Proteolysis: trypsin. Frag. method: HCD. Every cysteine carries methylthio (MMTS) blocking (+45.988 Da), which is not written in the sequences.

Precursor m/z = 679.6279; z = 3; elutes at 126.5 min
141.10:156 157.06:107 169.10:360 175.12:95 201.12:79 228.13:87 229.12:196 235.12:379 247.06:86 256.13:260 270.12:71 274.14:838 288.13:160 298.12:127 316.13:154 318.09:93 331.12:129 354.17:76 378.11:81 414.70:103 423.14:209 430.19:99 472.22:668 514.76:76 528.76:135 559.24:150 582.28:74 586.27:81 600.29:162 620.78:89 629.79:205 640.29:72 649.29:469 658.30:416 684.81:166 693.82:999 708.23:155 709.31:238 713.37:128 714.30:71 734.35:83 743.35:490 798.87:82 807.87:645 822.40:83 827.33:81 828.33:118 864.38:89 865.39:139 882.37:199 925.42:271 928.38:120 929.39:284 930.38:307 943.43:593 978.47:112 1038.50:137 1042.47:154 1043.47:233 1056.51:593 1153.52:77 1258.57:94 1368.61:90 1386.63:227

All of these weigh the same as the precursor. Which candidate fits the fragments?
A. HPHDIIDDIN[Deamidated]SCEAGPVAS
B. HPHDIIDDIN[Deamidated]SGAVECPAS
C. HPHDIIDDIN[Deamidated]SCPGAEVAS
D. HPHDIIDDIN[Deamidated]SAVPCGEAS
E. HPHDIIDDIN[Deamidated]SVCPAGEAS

Choice B (HPHDIIDDIN[Deamidated]SGAVECPAS). Matched ions (b and y): 11 for A, 19 for B, 11 for C, 11 for D and 11 for E.

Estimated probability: 99%
Fragment assignments: 274.14 y3 | 423.14 y4 | 235.12 b2 | 600.29 b5 | 713.37 b6 | 414.70 b7^2 | 943.43 b8 | 472.22 b8^2 | 1056.51 b9 | 528.76 b9^2 | 586.27 b10^2 | 1258.57 b11 | 629.79 b11^2 | 658.30 b12^2 | 1386.63 b13 | 693.82 b13^2 | 743.35 b14^2 | 807.87 b15^2 | 882.37 b16^2 | 256.13 y3-H2O | 354.17 b3-H2O | 582.28 b5-H2O | 925.42 b8-H2O | 1038.50 b9-H2O | 1153.52 b10-H2O | 620.78 b11-H2O^2 | 649.29 b12-H2O^2 | 1368.61 b13-H2O | 684.81 b13-H2O^2 | 734.35 b14-H2O^2 | 798.87 b15-H2O^2 | 141.10 internal PA-CO | 169.10 internal PA | 201.12 internal DI-CO | 228.13 internal GAV | 229.12 internal DI | 247.06 internal CP | 318.09 internal CPA | 331.12 internal N[Deamidated]SGA | 378.11 internal VEC